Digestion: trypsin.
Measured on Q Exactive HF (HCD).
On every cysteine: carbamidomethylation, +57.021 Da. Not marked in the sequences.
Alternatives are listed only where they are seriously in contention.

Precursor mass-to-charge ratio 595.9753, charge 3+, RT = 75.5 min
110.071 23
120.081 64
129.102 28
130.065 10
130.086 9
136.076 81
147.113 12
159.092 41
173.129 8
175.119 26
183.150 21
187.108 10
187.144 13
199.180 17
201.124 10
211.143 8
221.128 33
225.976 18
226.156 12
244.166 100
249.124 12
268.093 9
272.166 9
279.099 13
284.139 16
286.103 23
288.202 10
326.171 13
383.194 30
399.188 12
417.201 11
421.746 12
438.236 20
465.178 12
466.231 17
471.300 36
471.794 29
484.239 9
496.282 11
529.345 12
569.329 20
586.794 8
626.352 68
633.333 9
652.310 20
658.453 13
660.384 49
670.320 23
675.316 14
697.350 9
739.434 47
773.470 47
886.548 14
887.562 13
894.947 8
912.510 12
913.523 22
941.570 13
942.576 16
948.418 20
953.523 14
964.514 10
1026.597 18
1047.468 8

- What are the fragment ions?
  y(1) +K 147.113
y(2) +P 244.166
y(5) +PLD 569.329
y(6) +G 626.352
y(7) +I 739.434
y(9) +DV 953.523
b(5) 484.239
b(6) +W 670.320
b(8) +YD 948.418
y(1)-H2O 129.102
y(1)-NH3 130.086
y(2)-H2O 226.156
b(5)-H2O 466.231
b(6)-H2O 652.310
int. PLD 326.171
int. GPLD 383.194
int. WYD 465.178
int. PIWYD 675.316
Y immonium 136.076
W immonium 159.092

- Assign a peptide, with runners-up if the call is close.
  1. EGSPIWYDVIGPLDPK (confidence 0.99)

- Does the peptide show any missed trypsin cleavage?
  Zero.

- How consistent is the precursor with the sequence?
  Compared with the calculated m/z (595.9734), the error amounts to +3.1 ppm.

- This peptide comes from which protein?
  FYVE-type domain-containing protein (F2P81_009419, A0A6A4T1J3), residues 1475 to 1490; number of other genes with the same peptide: 1.